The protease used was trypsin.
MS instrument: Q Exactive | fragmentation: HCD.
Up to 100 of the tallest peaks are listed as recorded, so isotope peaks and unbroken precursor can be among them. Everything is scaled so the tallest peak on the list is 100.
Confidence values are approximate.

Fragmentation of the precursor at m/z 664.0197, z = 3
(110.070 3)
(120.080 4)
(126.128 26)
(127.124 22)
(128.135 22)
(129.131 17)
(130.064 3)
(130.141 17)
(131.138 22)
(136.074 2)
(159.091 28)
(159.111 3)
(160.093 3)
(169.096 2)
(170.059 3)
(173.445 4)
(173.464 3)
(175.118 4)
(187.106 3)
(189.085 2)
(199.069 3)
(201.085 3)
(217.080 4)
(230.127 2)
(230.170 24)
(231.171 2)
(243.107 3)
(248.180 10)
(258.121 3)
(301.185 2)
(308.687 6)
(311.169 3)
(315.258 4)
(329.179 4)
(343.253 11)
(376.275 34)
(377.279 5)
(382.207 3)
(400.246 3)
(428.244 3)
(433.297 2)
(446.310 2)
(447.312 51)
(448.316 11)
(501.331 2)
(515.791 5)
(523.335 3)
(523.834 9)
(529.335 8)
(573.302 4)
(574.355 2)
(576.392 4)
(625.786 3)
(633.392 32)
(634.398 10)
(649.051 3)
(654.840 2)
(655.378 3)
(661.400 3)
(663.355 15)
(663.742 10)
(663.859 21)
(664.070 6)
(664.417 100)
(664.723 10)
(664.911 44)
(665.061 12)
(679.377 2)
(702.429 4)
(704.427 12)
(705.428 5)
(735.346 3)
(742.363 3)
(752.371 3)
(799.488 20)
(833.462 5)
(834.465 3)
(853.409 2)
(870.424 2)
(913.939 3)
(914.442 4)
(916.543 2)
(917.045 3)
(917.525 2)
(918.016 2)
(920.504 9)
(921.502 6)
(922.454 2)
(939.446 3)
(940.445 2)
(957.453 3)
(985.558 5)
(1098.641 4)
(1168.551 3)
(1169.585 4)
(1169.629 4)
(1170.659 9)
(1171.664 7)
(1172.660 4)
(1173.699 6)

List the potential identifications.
{"VSAGLAENQSLSEAWAK(+229.16)": "very strong"}

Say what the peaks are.
126.13: reporter ion, 127.12: reporter ion, 128.14: reporter ion, 129.13: reporter ion, 130.14: reporter ion, 131.14: reporter ion, 159.09: immonium W, 159.11: a2+, 160.09: immonium W iso1, 169.10: b2-H2O+, 187.11: b2+, 189.09: int(SE-CO), 199.07: int(SE-H2O), 201.09: int(AE), 217.08: int(SE), 230.13: int(AW-CO), 230.17: intact tag, 231.17: intact tag iso1, 243.11: int(NQ), 258.12: int(AW), 308.69: y3-NH3++, 311.17: int(QSL-H2O), 329.18: int(QSL), 376.28: y1+, 377.28: y1+ iso1, 428.24: b5+, 447.31: y2+, 448.32: y2+ iso1, 633.39: y3+, 634.40: y3+ iso1, 704.43: y4+, 705.43: y4+ iso1, 742.36: b8+, 833.46: y5+, 834.47: y5+ iso1, 853.41: b9-NH3+, 870.42: b9+, 920.50: y6+, 921.50: y6+ iso1, 939.45: b10-H2O+, 940.45: b10-H2O+ iso1, 957.45: b10+